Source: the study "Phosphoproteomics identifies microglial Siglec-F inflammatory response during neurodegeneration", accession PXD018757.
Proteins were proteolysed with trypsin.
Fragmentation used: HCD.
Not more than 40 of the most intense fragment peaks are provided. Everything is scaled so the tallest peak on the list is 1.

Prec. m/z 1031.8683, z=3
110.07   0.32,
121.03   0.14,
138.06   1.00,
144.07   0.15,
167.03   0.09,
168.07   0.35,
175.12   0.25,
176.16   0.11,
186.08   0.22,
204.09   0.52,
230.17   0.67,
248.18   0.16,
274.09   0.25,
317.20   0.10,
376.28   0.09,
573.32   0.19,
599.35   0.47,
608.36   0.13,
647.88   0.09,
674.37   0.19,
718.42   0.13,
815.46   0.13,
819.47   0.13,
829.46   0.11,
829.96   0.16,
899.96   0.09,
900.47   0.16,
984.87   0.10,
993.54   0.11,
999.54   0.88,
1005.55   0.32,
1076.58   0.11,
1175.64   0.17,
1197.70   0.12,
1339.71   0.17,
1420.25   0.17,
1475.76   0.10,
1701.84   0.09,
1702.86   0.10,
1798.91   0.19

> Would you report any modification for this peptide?
Yes, as follows: a TMT 6/10/11-plex tag on the N-terminus, a TMT 6/10/11-plex tag on K7 and phosphorylation on S8.

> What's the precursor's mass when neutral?
3092.583 Da, i.e. (m/z − 1.00728) × 3.

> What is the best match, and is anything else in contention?
(+229.16)-SGAQTPK(+229.16)S(+79.97)PPEHYVQETPLVFSR - confident

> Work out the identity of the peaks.
230.17 (cleaved tag), 599.35 (b8-H3PO4^2), 110.07 (H immonium), 175.12 (y1), 674.37 (b5), 1798.91 (y15), 573.32 (b4), 1175.64 (y10), 829.96 (b12-H3PO4^2 13C), 900.47 (y15^2 13C), 819.47 (y7), 718.42 (y6), 1197.70 (b8-H3PO4), 1076.58 (y9), 829.46 (b12-H3PO4^2), 1702.86 (y14 13C), 317.20 (b1), 1475.76 (y12), 1701.84 (y14), 899.96 (y15^2), 647.88 (b9-H3PO4^2)